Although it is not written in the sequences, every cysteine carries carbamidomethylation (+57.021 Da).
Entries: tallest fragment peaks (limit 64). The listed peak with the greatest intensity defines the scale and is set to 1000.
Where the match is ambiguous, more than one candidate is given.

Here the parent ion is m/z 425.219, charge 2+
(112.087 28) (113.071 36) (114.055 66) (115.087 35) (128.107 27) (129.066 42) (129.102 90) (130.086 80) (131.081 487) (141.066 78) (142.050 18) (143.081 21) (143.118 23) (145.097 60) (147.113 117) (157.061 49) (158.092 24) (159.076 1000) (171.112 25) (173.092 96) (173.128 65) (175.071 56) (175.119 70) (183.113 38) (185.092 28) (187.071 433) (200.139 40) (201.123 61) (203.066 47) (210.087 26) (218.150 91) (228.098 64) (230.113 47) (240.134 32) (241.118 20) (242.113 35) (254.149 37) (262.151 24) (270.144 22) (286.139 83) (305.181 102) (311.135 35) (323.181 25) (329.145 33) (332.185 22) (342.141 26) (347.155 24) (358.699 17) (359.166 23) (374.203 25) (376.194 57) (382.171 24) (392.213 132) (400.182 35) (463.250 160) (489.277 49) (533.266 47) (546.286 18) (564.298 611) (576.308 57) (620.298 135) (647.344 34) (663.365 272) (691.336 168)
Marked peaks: y1 +K 147.113; y2 +A 218.150; y3 +S 305.181; y4 +S 392.213; y5 +A 463.250; y6 +T 564.298; y7 +V 663.365; y7++ 332.185; b2 +DA 187.071; b3 +V 286.139; y1-H2O 129.102; y1-NH3 130.086; y2-H2O 200.139; y2-NH3 201.123; y4-H2O 374.203; y6-H2O 546.286; y7-H2O++ 323.181; y8-H2O++ 358.699; a2 159.076; internal AV-CO 143.118; internal TA-CO 145.097; internal SS-H2O 157.061; internal AV 171.112; internal TA 173.092; internal SS 175.071; internal TASS 347.155
Potential peptides:
  DAVTASSAK, almost certain
Molecular formula: C34H60N10O15; Theoretical neutral mass: 848.4240 Da; Share of listed intensity explained: 63%; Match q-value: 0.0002; Organism: Brugia malayi

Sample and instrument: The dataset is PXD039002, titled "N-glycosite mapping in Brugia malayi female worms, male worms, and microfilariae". Derived from Brugia malayi. Sample conditions: material: whole worms; time: adult male; treatment: PNGase F deglycosylation in 18O water; extract: total tryptic peptides (no enrichment). Peptides were generated by digestion with trypsin. Spectra from Q Exactive.